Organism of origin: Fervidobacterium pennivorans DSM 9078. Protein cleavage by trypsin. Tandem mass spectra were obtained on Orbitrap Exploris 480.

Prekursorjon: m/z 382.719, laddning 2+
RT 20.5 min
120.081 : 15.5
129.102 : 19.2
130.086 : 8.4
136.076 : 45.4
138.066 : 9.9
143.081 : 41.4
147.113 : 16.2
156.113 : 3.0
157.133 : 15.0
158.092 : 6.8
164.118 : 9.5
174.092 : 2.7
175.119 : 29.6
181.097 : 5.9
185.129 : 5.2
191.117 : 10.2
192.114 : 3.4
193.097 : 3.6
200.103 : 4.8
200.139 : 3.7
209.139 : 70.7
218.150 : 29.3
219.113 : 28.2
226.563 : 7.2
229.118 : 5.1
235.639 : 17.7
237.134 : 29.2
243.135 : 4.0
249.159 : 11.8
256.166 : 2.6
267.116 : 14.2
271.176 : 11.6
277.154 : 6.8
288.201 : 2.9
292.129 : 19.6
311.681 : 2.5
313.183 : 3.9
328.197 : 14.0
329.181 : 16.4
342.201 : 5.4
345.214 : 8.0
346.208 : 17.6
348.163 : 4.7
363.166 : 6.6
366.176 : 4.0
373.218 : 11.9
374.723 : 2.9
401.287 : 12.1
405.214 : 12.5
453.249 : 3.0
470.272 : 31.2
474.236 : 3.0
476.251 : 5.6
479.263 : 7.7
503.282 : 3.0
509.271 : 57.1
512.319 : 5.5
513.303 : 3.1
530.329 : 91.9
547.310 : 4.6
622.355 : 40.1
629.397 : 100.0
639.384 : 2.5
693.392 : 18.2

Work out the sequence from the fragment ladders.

Precursor neutral mass is 763.423 Da (m/z 382.719, charge state 2+).

Here is the y series, read from the C-terminus and starting from water plus a proton (19.018):
y1 147.113: +128.095 = K
y2 218.150: +71.037 = A
y3 346.208: +128.058 = Q
y4 509.271: +163.063 = Y
y5 622.355: +113.084 = L/I
y6 693.392: +71.037 = A
From the last y ion to the whole peptide (MH+): 71.04 = A

b ions in order from the N-terminus, measured from a proton (1.007):
b2 143.081: +142.074 = perhaps A + A
b3 256.166: +113.085 = L/I

The spectrum matches AALYQAK, whose calculated mass is 763.423 Da. Caveat: nothing in these steps tells L from I.

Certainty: high, 99%
Identified fragments: y1 = 147.113, y2 = 218.150, y3 = 346.208, y4 = 509.271, y5 = 622.355, y5^2+ = 311.681, y6 = 693.392, b2 = 143.081, b3 = 256.166, y1-18 = 129.102, y1-17 = 130.086, y2-18 = 200.139, y3-18 = 328.197, y3-17 = 329.181, int. YQA = 363.166, int. LYQ = 405.214, int. ALYQ = 476.251, immonium Y = 136.076